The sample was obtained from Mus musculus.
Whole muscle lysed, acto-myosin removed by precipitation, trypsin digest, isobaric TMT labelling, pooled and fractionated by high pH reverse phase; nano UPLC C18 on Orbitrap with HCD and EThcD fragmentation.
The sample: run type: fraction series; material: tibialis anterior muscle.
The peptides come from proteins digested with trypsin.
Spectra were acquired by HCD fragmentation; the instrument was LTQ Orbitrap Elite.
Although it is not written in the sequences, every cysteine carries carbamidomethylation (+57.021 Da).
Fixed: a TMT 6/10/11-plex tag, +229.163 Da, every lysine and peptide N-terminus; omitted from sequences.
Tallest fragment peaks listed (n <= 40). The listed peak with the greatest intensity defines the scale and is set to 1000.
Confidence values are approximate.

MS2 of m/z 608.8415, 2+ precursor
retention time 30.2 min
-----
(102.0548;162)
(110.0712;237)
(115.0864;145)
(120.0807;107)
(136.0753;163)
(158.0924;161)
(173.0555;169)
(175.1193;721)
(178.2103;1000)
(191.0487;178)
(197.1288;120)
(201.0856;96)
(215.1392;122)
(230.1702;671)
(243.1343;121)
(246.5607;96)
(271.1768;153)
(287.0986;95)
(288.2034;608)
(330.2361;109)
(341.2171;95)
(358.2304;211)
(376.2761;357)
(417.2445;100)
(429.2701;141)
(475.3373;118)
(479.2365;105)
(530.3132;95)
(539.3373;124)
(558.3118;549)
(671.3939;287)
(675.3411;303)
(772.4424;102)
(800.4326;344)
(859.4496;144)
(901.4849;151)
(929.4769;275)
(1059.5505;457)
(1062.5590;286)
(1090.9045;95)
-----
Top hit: QAEIEELR
Assignment confidence: 50%
Runners-up: QAELEELR - 50%
Measured neutral mass: 1215.668 Da
Matched peaks (best match): immonium E = 102.0548; y1-NH3 = 158.0924; y1 = 175.1193; int AE = 201.0856; int EI-CO = 215.1392; whole tag = 230.1702; int EI = 243.1343; y2-NH3 = 271.1768; y2 = 288.2034; a1 = 330.2361; b1 = 358.2304; y3 = 417.2445; b2 = 429.2701; a3 = 530.3132; b3 = 558.3118; b4 = 671.3939; a5 = 772.4424; b5 = 800.4326; y7 = 859.4496; a6 = 901.4849; b6 = 929.4769